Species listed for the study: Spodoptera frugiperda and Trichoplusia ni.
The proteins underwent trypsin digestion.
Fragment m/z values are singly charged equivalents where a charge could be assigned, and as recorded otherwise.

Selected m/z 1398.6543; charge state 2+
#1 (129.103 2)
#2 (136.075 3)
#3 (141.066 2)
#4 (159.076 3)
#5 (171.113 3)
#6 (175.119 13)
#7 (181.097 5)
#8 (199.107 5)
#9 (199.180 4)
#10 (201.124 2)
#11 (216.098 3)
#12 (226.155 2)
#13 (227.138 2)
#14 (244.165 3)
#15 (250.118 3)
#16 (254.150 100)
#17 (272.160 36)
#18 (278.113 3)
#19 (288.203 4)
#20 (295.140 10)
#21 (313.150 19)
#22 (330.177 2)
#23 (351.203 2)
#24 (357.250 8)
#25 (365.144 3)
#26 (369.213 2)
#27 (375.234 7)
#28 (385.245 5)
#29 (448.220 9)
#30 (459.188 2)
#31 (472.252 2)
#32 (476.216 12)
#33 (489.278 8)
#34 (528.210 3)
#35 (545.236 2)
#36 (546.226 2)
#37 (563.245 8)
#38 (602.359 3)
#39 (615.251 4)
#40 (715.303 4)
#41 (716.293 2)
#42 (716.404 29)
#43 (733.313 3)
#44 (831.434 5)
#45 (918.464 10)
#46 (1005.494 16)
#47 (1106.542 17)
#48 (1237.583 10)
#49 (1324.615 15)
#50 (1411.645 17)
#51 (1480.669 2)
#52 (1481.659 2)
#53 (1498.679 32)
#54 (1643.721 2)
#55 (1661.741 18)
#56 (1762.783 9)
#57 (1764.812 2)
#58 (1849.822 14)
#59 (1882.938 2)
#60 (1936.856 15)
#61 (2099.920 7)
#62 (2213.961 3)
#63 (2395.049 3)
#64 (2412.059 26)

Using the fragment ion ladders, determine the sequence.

Converting the precursor at m/z 1398.6543 (2+) to neutral mass gives 2795.294 Da.

From the C-terminus, the y series, with water plus one proton (19.018) as its origin:
y1 175.119: +156.101 = R
y2 288.203: +113.084 = L/I
y3 375.234: +87.031 = S
y4 489.278: +114.044 = N
y5 602.359: +113.081 = L/I
y6 716.404: +114.045 = N
y7 831.434: +115.030 = D
y8 918.464: +87.030 = S
y9 1005.494: +87.030 = S
y10 1106.542: +101.048 = T
y11 1237.583: +131.041 = M
y12 1324.615: +87.032 = S
y13 1411.645: +87.030 = S
y14 1498.679: +87.034 = S
y15 1661.741: +163.062 = Y
y16 1762.783: +101.042 = T
y17 1849.822: +87.039 = S
y18 1936.856: +87.034 = S
y19 2099.920: +163.064 = Y
y20 2213.961: +114.041 = N
y22 2412.059: +198.098 = a gap that may be P + T (this step gives no order)
Going from the last y ion to the whole peptide (MH+): 384.24 = an unresolved gap

b-ion series, N-terminus onward, starting at 1.007 (a proton):
b2 159.076: +158.069 = a gap that may be A + S, or G + T (this step gives no order)
b3 272.160: +113.084 = L/I
b4 385.245: +113.085 = L/I

Result: [gap 158.069]LL[gap 198.098]NYSSTYSSSMTSSDNLNSLR, incomplete where a mass is shown. L stands for leucine or isoleucine, which have the same mass.

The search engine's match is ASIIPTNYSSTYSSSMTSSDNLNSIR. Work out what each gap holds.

158.069 = AS (calculated 158.069)
198.098 = PT (calculated 198.100)
The peptide's calculated mass is 2795.292 Da.

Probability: 99%
Annotated peaks:
- b3-H2O, 254.150
- b3, 272.160
- y14, 1498.679
- y6, 716.404
- y22, 2412.059
- int. PTN, 313.150
- y15, 1661.741
- y13, 1411.645
- y10, 1106.542
- y9, 1005.494
- y12, 1324.615
- y18, 1936.856
- y17, 1849.822
- y1, 175.119
- int. PTNY, 476.216
- int. PTN-H2O, 295.140
- y11, 1237.583
- y8, 918.464
- y16, 1762.783
- y4, 489.278
- a4, 357.250
- int. PTNYS, 563.245
- y3, 375.234
- y19, 2099.920
- b4, 385.245
- y7, 831.434
- int. PT, 199.107
- int. PT-H2O, 181.097
- y2, 288.203
- y20, 2213.961
- y22-NH3, 2395.049
- immonium Y, 136.075
- int. NY, 278.113
- y5, 602.359
- b2, 159.076
- int. PT-CO, 171.113
- a3, 244.165
- int. NY-CO, 250.118
- int. NYS, 365.144
- int. TN, 216.098
- y4-NH3, 472.252
- y14-NH3, 1481.659
- int. SI, 201.124
- y15-H2O, 1643.721
- y14-H2O, 1480.669
- b2-H2O, 141.066